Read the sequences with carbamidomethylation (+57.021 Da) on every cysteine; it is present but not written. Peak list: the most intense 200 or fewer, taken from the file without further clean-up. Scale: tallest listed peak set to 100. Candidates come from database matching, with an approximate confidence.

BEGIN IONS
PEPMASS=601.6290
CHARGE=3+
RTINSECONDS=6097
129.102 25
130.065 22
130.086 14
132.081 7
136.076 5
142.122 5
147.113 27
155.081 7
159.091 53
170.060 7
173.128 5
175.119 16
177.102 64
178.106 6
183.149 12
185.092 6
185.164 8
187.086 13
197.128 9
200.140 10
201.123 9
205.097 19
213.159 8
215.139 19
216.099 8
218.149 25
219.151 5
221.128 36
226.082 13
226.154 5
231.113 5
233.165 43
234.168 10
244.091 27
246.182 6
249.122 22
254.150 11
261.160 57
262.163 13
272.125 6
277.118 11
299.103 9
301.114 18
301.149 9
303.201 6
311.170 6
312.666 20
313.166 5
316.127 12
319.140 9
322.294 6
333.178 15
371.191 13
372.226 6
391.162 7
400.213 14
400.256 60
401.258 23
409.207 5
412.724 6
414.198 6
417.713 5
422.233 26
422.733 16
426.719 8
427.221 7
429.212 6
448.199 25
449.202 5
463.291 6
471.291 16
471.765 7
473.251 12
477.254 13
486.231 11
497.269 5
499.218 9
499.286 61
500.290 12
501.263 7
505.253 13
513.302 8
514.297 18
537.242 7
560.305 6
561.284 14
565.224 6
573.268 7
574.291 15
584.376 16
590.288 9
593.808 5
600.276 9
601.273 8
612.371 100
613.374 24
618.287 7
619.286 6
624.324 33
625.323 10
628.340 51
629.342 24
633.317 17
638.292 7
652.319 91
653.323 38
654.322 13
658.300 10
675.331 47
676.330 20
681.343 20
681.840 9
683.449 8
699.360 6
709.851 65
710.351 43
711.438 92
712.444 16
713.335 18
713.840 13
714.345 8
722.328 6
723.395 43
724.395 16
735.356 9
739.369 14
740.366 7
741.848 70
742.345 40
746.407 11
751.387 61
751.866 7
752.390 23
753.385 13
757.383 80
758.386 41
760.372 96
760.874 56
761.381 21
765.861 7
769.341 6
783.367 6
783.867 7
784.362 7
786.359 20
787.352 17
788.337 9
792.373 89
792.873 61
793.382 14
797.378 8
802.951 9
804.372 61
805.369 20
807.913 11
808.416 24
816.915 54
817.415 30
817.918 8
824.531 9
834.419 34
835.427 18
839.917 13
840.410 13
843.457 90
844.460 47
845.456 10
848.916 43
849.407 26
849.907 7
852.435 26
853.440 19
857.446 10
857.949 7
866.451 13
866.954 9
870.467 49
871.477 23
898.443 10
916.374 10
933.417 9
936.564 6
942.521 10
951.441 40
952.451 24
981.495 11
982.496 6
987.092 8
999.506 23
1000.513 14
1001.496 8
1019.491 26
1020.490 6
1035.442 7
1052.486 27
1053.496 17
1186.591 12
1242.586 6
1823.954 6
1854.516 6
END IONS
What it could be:
1. SRGFGFVTFENIDDAK (99%)
Formula: C81H119N21O26
Cleavages seen: 12 of 15
Protein: Cold-inducible RNA-binding protein (Cirbp, P60824)
Measured neutral mass: 1801.865 Da
Order taken from the database: S1-G3, F4-G5
Assigned peaks: b6 (652.319) | b7 (751.387) | y7 (804.372) | y6 (675.331) | a7 (723.395) | y8 (951.441) | b6+i (653.323) | b8-H2O (834.419) | a6 (624.324) | y9 (1052.486) | y1 (147.113) | b8 (852.435) | y4 (448.199) | y1-H2O (129.102) | y2 (218.149) | y8+i (952.451) | b7+i (752.390) | b9 (999.506) | y6+i (676.330) | y7+i (805.369) | y7-H2O (786.359) | b8+i (853.440) | b8-H2O+i (835.427) | y7-NH3 (787.352) | y9+i (1053.496) | a7+i (724.395) | y3 (333.178) | b9+i (1000.513) | y5 (561.284) | y1-NH3 (130.086) | a5 (477.254) | b6+2i (654.322) | b5 (505.253) | b9-H2O (981.495) | a6+i (625.323) | y2-H2O (200.140) | y6-NH3 (658.300) | y2-NH3 (201.123) | b8²⁺ (426.719) | internal-FEN (391.162) | b8²⁺+i (427.221) | y13²⁺ (751.866) | b9-H2O+i (982.496) | b11 (1242.586) | y2+i (219.151) | y4+i (449.202) | b8-H2O²⁺ (417.713)
Looks chimeric with: KGDVVIVLTGWRPGSGFTNTM[+15.9949]R (4+), giving y1 (175.119) | b3 (301.149) | b5 (499.286) | y4 (537.242) | b6 (612.371) | y5 (638.292) | b7 (711.438)

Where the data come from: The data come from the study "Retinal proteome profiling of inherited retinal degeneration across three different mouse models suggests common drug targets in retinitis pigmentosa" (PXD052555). Organism: Mus musculus. Proteins were cut into peptides with trypsin. Instrument: Q Exactive, HCD.